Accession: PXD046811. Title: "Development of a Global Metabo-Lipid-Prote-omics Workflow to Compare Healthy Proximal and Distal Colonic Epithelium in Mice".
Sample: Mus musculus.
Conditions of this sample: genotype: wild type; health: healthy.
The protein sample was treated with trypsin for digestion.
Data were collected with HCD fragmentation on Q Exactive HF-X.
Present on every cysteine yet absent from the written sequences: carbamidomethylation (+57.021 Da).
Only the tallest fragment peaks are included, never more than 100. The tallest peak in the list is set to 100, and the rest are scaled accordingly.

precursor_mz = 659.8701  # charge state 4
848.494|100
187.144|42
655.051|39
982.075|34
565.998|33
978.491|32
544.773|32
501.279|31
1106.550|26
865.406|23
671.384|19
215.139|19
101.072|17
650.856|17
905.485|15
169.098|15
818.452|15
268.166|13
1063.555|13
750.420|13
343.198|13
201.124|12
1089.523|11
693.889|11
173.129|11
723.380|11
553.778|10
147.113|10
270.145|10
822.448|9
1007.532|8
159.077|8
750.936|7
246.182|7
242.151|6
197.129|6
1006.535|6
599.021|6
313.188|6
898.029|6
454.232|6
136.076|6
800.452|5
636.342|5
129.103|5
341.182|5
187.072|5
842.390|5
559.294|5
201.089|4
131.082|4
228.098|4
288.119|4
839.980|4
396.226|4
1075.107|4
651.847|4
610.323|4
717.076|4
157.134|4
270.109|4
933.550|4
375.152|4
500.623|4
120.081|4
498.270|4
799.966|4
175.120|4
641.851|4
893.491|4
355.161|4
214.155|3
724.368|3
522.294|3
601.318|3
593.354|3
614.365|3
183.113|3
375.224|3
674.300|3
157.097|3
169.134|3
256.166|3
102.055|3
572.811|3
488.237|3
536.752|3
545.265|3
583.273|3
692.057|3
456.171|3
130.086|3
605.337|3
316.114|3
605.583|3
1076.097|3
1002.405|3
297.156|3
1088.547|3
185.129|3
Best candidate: LSSAEGEPAVPVLSNHRPPQPLKGR
Reliability: probable, 90%
Mods: none
Chemical formula: C115H190N36O35
Precursor error: +12.1 ppm
Matched intensity: 39%
From protein: Carbonic anhydrase 1 (Ca1, P13634)
Location: 231-255
Protein's organism: Mus musculus
Neutral mass: 2635.451 Da
Fragment assignments: [(175.120, "y1"), (593.354, "y10^2"), (693.889, "y12^2"), (500.623, "y13^3"), (799.966, "y14^2"), (848.494, "y15^2"), (565.998, "y15^3"), (898.029, "y16^2"), (599.021, "y16^3"), (933.550, "y17^2"), (982.075, "y18^2"), (655.051, "y18^3"), (1075.107, "y20^2"), (717.076, "y20^3"), (201.124, "b2"), (488.237, "b5"), (674.300, "b7"), (842.390, "b9"), (839.980, "y15-NH3^2"), (183.113, "b2-H2O"), (270.145, "b3-H2O"), (341.182, "b4-H2O"), (173.129, "a2"), (268.166, "internal-PAV"), (270.109, "internal-SAE-H2O"), (288.119, "internal-SAE"), (316.114, "internal-EGE"), (355.161, "internal-GEPA"), (375.152, "internal-SSAE"), (101.072, "immonium Q"), (102.055, "immonium E")]